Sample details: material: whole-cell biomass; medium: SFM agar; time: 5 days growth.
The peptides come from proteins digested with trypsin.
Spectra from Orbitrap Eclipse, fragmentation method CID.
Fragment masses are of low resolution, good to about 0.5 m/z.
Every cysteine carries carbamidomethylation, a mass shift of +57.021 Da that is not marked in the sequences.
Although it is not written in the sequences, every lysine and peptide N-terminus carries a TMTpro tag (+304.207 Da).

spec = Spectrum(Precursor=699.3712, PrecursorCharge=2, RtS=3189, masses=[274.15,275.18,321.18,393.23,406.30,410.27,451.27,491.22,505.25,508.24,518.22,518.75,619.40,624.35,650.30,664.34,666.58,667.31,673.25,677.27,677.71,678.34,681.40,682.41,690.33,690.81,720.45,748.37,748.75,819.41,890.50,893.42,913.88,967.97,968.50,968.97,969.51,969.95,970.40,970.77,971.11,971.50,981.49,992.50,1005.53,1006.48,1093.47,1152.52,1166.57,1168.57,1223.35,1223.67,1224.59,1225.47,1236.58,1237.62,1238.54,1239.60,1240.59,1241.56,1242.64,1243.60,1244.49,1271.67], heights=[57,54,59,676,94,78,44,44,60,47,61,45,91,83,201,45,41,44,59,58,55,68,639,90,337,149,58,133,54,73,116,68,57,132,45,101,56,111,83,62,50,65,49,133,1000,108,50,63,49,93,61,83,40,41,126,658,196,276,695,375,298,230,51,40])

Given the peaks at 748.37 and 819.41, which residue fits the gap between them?
The interval measures 71.04 and matches alanine (A), residue mass 71.04.

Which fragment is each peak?
393.23 -> y(3) | 508.24 -> y(4) | 650.30 -> y(6) | 893.42 -> y(8) | 992.50 -> y(9) | 406.30 -> b(1) | 505.25 -> b(2) | 619.40 -> b(3) | 748.37 -> b(4) | 819.41 -> b(5) | 890.50 -> b(6) | 1005.53 -> b(7) | 1152.52 -> b(8) | 1223.67 -> b(9) | 491.22 -> y(4)-NH3 | 720.45 -> a(4) | 690.33 -> parent-H2O 2+ | 1006.48 -> b(7) iso1 | 1224.59 -> b(9) iso1

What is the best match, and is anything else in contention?
TVNEAADFAR
Estimated confidence: 0.99
Alternatives: -

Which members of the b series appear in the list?
b1, b2, b3, b4, b5, b6, b7, b8 and b9.

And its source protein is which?
Uncharacterized protein (KY5_6179, A0A291QI47), residues 83 to 92.